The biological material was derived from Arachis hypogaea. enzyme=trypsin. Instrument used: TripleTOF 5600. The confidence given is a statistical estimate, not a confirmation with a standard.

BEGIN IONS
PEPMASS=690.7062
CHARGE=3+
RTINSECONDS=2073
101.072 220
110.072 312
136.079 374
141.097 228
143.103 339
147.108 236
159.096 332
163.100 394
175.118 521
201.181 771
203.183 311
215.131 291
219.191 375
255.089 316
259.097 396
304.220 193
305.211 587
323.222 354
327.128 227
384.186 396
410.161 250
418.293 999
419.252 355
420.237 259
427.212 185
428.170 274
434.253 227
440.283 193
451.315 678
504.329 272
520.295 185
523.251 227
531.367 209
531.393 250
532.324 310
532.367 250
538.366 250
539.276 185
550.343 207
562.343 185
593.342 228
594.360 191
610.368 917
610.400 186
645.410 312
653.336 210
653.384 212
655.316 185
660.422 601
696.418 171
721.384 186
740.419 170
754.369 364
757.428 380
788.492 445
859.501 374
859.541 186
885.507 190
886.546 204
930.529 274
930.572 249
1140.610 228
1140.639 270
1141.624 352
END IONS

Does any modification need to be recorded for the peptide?
Yes. Reportable: an iTRAQ 8-plex tag on the N-terminus.

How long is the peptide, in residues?
A total of 16 residues.

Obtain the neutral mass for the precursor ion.
It is 2069.097 Da, since (m/z − 1.00728) × 3 gives that value.

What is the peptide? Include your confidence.
[iTRAQ8plex]-LLEQAAPSAQFPPLQR (99%)

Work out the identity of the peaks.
{"y(1)": 175.118, "y(5)": 610.368, "y(6)": 757.428, "y(7)": 885.507, "y(10)": 1140.610, "b(1)": 418.293, "b(2)": 531.393, "b(3)": 660.422, "b(4)": 788.492, "b(5)": 859.501, "b(6)": 930.572, "y(5)-17": 593.342, "y(6)-17": 740.419, "int(PSAQ)": 384.186, "Q immonium": 101.072, "cleaved tag": 305.211}

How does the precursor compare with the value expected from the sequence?
The calculated m/z comes out at 690.7265, for an error of -29.4 ppm.